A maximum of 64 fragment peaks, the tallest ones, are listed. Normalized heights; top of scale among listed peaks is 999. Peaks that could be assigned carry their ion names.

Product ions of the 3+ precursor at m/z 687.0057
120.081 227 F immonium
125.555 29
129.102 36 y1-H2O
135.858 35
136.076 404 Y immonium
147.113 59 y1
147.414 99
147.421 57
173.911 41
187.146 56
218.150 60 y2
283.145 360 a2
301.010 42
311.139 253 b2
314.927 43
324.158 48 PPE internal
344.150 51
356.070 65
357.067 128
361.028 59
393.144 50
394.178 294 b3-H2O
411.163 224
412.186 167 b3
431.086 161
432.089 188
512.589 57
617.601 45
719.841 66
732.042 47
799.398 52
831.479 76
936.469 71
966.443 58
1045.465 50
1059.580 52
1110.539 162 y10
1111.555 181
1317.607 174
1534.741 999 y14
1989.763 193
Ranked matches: {"YFTLPPETPESEVHVDAK": "90%"}
PTMs: none; Formula: C94H139N21O31; Precursor error: +0.3 ppm; Share of listed intensity explained: 56%; Cleavages seen: 6 of 17; Protein: Guanine nucleotide-binding protein-like 3 homolog (LOC113502427, A0A7E5WGH2); Protein positions: 415-432; Taxon: Trichoplusia ni; Residues whose order the peaks leave open: Y1-F2, P5-T8, P9-D16

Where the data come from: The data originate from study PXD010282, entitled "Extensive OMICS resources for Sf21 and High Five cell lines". Species in the dataset: Spodoptera frugiperda and Trichoplusia ni. Sample details: strain: High Five; material: cells; extract: tryptic peptides, high pH reversed-phase prefractionated; method: MaxQuant Andromeda peak list, HCD FTMS. Digestion enzyme: trypsin. Fragment m/z values are singly charged equivalents where a charge could be assigned, and as recorded otherwise.